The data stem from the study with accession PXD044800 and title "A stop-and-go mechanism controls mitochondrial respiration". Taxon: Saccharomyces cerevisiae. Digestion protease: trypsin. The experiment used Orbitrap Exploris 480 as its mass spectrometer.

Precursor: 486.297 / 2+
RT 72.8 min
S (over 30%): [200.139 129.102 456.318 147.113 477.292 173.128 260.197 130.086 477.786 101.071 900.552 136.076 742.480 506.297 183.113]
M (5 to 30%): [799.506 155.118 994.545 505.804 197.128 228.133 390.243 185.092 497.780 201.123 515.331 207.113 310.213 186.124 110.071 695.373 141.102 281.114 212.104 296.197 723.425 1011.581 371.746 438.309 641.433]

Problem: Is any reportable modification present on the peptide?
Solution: The answer is no.

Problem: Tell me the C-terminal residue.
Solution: Lysine, symbol K.

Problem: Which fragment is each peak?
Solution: 147.113 y1 +K, 260.197 y2 +L, 456.318 y4 +PV, 742.480 y7 +GTK, 371.746 y7++, 129.102 y1-H2O, 130.086 y1-NH3, 438.309 y4-H2O, 212.104 b2-H2O, 695.373 b7-NH3, 101.071 a1, 477.292 p-H2O++, 477.786 p-NH3++, 310.213 internal PVL

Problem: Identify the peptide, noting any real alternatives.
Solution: QTGTKPVLK (prob. 98%)